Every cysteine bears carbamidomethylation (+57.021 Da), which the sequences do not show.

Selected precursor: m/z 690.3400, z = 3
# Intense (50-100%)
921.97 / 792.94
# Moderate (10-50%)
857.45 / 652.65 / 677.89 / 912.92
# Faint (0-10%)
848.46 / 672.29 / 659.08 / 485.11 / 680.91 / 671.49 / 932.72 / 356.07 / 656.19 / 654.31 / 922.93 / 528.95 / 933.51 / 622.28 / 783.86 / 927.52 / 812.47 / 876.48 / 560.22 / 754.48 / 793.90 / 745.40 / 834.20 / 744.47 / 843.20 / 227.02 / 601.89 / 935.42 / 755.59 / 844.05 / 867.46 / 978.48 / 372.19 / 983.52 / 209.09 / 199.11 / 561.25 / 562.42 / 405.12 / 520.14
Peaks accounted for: 601.89 y10 2+, 744.47 y13 2+, 792.94 y14 2+, 857.45 y15 2+, 921.97 y16 2+, 652.65 y17 3+, 227.02 b2, 356.07 b3, 485.11 b4, 867.46 b8, 848.46 y15-H2O 2+, 912.92 y16-H2O 2+
Sequence: [Acetyl]-ALEEPAVDMLHTVTDMVR
Est. probability: 0.85
Alternatives: other - 0.15
Error: +0.6 ppm
Bond coverage: 6 of 17
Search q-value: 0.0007
From protein: Interferon-induced GTP-binding protein Mx1 (MX1, P20591)
Protein positions: 464-481
Precursor neutral mass: 2067.998 Da
Residues whose order the peaks leave open: A6-D8, M9-R18

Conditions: Source species: Homo sapiens. Experimental condition: strain: 293T; material: cell lysate; extract: streptavidin affinity purification. The peptides result from digestion with trypsin. Instrument for these spectra: LTQ Orbitrap Velos. MS2 resolution: low (0.5 m/z tolerance).